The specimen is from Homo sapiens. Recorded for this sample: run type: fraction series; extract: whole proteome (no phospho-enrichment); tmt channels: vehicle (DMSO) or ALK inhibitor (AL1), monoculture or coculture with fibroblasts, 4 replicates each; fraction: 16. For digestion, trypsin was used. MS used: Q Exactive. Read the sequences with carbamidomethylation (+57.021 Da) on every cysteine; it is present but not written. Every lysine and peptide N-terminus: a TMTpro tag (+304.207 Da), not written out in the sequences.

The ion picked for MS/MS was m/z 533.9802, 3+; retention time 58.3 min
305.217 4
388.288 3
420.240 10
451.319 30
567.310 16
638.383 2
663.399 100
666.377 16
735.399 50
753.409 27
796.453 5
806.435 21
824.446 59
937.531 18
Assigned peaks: 305.217 = cleaved tag, 420.240 = b1+, 451.319 = y1+, 567.310 = b2+, 638.383 = a3+, 663.399 = y3+, 666.377 = b3+, 735.399 = b4-H2O+, 753.409 = b4+, 796.453 = a5+, 806.435 = b5-H2O+, 824.446 = b5+, 937.531 = b6+
Proposed sequence: DFVSALPDK
Chance of being right: 99%
Runners-up: none
Modified residues: only the fixed ones | Error: +1.4 ppm | Matched intensity: 99% | Bonds covered: 7 of 8 | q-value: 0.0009 | Residues whose order the peaks leave open: P7-D8